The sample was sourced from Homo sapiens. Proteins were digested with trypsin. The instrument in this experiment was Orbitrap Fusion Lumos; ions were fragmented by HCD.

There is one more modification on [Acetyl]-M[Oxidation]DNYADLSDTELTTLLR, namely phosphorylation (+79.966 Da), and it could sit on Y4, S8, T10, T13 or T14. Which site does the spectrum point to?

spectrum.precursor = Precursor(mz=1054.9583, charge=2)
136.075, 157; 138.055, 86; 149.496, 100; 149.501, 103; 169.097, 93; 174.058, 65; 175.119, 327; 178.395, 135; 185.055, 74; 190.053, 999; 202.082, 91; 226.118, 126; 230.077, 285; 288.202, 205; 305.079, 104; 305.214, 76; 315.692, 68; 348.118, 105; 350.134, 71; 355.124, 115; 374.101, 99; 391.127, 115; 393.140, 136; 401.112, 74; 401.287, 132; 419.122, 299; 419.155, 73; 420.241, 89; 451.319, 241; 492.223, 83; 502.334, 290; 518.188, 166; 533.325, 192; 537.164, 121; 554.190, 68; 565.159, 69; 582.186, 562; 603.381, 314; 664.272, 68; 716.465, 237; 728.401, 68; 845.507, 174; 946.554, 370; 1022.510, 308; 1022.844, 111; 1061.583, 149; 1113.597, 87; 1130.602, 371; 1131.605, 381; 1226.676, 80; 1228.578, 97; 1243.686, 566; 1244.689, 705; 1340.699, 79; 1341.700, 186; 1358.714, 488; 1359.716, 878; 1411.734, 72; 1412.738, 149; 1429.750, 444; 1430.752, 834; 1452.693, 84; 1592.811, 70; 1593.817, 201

Assigned site S8: [Acetyl]-M[Oxidation]DNYADLS[Phospho]DTELTTLLR. y8 at 946.554 and y9 at 1061.583 will fit S8 but will not fit T10. Take b4 at 582.186 and y10 at 1228.578: this evidence fits S8 and not Y4. Ion evidence (y5 at 603.381, y6 at 716.465 and y8 at 946.554) fits S8, not T13.

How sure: confident
Peak annotations:
ion	m/z
y1	175.12
y2	288.20
y3	401.29
y4	502.33
y5	603.38
y6	716.47
y7	845.51
y8	946.55
y9	1061.58
y10	1228.58
b1	190.05
b2	305.08
b3	419.12
b4	582.19
y10-H3PO4	1130.60
y11-H3PO4	1243.69
y12-H3PO4	1358.71
y13-H3PO4	1429.75
y14-H3PO4	1592.81
b3-CH4SO	355.12
b3-H2O	401.11
b4-CH4SO	518.19
b4-NH3	565.16
a3	391.13
a4	554.19
internal DN-CO	202.08
internal DN	230.08
internal YAD	350.13
internal DNY	393.14
imm(Y)	136.08
y10-H3PO4 M+1	1131.61
y11-H3PO4 M+1	1244.69